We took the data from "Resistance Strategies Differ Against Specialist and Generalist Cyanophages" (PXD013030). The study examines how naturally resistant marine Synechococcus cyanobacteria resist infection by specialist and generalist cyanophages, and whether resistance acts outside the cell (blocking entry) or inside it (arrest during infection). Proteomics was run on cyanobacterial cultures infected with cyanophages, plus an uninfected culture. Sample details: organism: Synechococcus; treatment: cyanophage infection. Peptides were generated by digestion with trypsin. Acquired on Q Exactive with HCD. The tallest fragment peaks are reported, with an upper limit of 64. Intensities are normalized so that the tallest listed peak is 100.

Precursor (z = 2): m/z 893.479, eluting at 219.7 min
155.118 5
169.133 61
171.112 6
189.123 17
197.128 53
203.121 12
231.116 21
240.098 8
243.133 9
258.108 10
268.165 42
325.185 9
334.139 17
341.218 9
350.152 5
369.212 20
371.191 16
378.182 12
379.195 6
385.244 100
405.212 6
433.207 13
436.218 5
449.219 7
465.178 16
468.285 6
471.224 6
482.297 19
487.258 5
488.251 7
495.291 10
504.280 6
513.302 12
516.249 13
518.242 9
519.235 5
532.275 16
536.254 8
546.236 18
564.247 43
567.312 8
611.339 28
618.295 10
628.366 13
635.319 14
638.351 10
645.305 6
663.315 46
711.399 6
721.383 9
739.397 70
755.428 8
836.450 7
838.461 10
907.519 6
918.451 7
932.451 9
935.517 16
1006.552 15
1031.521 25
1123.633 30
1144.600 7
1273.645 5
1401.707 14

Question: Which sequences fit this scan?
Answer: VMFADVPTGIIEQPVAV
Match confidence: confident, 99%

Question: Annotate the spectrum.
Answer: 171.112 -> y2-H2O | 189.123 -> y2 | 203.121 -> a2 | 231.116 -> b2 | 268.165 -> PVA internal | 325.185 -> QPV internal | 334.139 -> FAD internal | 350.152 -> MFA internal | 369.212 -> PTGI internal | 371.191 -> IEQ internal | 378.182 -> b3 | 385.244 -> y4 | 433.207 -> FADV internal | 449.219 -> b4 | 465.178 -> MFAD internal | 482.297 -> PTGII internal | 513.302 -> y5 | 536.254 -> a5 | 546.236 -> b5-H2O | 564.247 -> b5 | 611.339 -> PTGIIE internal | 635.319 -> a6 | 645.305 -> b6-H2O | 663.315 -> b6 | 755.428 -> y7 | 907.519 -> y9-H2O | 1031.521 -> b10 | 1123.633 -> y11 | 1144.600 -> b11 | 1273.645 -> b12 | 1401.707 -> b13